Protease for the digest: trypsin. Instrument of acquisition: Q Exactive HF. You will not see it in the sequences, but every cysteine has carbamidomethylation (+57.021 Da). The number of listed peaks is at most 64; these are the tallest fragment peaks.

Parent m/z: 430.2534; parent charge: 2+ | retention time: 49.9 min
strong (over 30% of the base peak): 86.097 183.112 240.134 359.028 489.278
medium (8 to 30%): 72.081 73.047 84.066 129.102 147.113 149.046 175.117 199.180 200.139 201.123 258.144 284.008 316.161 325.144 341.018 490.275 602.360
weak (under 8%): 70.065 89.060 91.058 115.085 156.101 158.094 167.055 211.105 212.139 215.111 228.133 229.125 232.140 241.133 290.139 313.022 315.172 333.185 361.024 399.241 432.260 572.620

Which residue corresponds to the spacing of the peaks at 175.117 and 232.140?
For a gap of 57.023, the match is glycine (G), with residue mass 57.021.

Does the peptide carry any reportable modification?
No, there is none to report.

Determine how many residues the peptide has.
Residues: 9.

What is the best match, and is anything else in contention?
{"GSLIGVTGR": "high, 99%"}

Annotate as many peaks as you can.
72.08: Imm-V, 86.10: Imm-L/I, 158.09: y1-NH3, 175.12: y1, 183.11: int(SL-H2O), 201.12: int(SL), 215.11: y2-NH3, 232.14: y2, 240.13: b3-H2O, 258.14: b3, 315.17: y3-H2O, 316.16: y3-NH3, 333.19: y3, 432.26: y4, 489.28: y5, 602.36: y6